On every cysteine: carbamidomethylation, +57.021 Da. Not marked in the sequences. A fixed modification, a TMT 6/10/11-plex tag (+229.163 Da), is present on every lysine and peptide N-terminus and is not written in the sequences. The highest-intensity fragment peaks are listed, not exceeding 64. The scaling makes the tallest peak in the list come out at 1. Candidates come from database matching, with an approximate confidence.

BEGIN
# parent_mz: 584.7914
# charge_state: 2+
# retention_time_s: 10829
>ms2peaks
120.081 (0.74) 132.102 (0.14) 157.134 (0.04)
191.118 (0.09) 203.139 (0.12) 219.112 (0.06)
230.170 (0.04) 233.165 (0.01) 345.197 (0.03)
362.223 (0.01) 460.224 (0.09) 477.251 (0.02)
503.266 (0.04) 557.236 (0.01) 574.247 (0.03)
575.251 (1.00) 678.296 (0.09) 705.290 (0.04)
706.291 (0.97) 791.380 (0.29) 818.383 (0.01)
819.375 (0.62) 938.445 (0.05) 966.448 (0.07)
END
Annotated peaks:
- b3, 575.251
- b4, 706.291
- imm. F, 120.081
- b5, 819.375
- a5, 791.380
- y1, 132.102
- y2, 203.139
- b2, 460.224
- FA-CO internal, 191.118
- a4, 678.296
- b6, 966.448
- FA internal, 219.112
- a6, 938.445
- cleaved tag, 230.170
- b1, 345.197
- b3-H2O, 557.236
Candidate sequences: {"DDDMLFAL": 0.99}
Formula: C49[13C]4H82N9[15N]O17S | Calculated monoisotopic mass: 1167.5685 Da | Intensity explained: 95% | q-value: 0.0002 | From protein: Target of Myb1 membrane trafficking protein (TOM1, O60784)

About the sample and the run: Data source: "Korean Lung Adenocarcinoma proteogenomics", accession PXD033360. Taxonomy: Homo sapiens. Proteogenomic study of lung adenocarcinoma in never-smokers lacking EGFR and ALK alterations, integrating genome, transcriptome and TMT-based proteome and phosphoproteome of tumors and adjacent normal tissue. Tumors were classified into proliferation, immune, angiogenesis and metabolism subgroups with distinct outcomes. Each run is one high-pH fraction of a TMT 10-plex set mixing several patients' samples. Recorded for this sample: material: lung tissue; clinical group: never-smoker lung adenocarcinoma without EGFR or ALK alteration; extract: tryptic peptides, high-pH reversed-phase fraction, global proteome; fraction: 16. Cleavage enzyme: trypsin. The measurements used Q Exactive as the mass spectrometer and HCD for fragmentation.